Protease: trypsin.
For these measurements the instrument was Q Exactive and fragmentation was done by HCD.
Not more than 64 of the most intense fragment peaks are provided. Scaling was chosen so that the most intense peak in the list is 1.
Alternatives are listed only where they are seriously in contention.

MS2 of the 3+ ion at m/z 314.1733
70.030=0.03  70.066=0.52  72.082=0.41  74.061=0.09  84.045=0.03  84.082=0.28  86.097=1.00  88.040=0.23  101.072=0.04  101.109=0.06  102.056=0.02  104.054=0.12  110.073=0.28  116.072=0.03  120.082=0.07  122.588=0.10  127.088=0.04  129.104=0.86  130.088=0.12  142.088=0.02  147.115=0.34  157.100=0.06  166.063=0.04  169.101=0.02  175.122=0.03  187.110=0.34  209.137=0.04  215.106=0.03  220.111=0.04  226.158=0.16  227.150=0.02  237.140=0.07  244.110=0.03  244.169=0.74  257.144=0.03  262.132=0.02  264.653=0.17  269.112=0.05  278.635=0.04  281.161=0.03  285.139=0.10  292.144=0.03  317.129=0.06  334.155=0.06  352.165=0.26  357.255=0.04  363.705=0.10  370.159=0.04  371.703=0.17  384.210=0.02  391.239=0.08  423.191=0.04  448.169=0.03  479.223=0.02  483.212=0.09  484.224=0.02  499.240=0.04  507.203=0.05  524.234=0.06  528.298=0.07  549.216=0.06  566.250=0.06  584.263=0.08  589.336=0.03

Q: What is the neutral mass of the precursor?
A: The value is 939.498 Da, the product of (m/z − 1.00728) and 3.

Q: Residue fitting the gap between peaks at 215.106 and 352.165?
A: The gap comes to 137.059. The residue that fits is histidine (H), residue mass 137.059.

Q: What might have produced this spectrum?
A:
- DVHMTLPK	0.99

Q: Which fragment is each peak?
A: P immonium 70.066; V immonium 72.082; y1(2+) 74.061; K-NH3 immonium 84.082; L/I immonium 86.097; a1 88.040; K immonium 101.109; M immonium 104.054; H immonium 110.073; y2(2+) 122.588; y1-H2O 129.104; y1-NH3 130.088; y1 147.115; a2 187.110; b2 215.106; y2-H2O 226.158; int(VH) 237.140; y2 244.169; int(HM) 269.112; b3-H2O 334.155; b3 352.165; y3 357.255; y6(2+) 363.705; int(HMT) 370.159; b4 483.212; b5-H2O 566.250; b5 584.263